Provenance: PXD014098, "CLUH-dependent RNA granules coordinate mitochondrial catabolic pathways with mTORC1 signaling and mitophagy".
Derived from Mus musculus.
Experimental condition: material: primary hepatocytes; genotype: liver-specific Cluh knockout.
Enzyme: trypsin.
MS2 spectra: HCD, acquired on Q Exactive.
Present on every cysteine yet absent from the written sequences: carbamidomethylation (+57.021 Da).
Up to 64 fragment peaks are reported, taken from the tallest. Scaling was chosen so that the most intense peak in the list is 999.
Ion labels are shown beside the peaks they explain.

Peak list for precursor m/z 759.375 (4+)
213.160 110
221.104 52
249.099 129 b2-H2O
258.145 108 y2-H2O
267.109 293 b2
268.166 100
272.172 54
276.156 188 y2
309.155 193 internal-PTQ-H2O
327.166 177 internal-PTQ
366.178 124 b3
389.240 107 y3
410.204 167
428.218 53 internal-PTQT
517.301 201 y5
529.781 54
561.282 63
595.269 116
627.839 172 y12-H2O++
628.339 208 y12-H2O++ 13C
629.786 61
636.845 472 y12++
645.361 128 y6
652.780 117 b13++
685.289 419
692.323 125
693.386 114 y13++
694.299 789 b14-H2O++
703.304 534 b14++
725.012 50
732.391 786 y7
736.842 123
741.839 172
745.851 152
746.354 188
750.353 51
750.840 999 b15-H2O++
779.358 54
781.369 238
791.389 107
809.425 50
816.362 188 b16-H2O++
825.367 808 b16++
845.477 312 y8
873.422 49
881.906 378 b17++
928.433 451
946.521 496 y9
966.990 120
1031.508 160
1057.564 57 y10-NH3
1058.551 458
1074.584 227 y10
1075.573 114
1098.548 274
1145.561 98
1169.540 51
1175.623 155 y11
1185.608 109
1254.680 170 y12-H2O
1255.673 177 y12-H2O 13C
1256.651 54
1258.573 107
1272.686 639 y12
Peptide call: EHVEDAGVHSGDATLMLPTQTISQGAIEK (0.99)
Modifications: none
Explained intensity: 68%
Cleavages seen: 15 of 28
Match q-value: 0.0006
Protein: Carbamoyl-phosphate synthase [ammonia], mitochondrial (Cps1, Q8C196)
Location: 1194-1222
Precursor neutral mass: 3033.471 Da